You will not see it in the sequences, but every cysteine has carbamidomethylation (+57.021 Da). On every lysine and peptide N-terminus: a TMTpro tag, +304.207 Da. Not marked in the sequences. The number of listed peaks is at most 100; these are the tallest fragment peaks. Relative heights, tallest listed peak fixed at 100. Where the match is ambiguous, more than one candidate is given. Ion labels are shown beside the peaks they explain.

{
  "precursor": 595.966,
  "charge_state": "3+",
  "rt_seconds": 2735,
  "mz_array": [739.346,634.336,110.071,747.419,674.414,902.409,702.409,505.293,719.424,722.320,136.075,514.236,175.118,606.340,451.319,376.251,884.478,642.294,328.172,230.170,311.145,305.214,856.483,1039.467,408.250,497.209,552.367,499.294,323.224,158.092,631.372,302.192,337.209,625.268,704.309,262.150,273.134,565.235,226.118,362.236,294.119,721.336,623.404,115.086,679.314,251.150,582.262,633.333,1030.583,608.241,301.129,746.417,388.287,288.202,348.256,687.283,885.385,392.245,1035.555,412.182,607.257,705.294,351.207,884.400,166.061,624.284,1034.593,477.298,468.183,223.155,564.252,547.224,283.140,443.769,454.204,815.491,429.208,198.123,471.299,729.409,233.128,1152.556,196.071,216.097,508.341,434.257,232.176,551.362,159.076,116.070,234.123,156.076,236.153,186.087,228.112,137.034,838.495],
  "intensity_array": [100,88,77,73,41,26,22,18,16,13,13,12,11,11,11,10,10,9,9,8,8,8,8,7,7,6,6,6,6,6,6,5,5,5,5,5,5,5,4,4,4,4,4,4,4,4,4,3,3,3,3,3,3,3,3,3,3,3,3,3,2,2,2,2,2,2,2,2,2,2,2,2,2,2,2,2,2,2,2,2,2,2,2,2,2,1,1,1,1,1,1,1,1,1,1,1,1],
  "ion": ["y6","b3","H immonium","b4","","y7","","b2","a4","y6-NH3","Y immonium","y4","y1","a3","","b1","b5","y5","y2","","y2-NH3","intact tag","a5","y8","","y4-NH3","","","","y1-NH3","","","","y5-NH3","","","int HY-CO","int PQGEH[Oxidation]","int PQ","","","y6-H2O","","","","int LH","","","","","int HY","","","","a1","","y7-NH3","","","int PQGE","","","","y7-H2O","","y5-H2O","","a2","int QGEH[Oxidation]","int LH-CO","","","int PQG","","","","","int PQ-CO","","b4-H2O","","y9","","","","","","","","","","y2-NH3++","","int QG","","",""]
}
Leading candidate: AEELHYPQGEH[Oxidation]R 0.90
PTMs: oxidation on H11 | Elemental formula: C71[13C]7H117N21[15N]2O25 | Explained intensity: 72% | Bond coverage: 10 of 11 | Protein: Reticulocalbin-2 (Rcn2, Q8BP92) | Protein positions: 28-39 | Neutral mass: 1784.876 Da

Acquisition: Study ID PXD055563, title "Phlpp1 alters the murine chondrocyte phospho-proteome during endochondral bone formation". Origin (species): Mus musculus. Sample conditions: material: chondrocytes; extract: total protein (unenriched); fraction: 11. The peptides come from proteins digested with trypsin. Instrument = Orbitrap Fusion Lumos.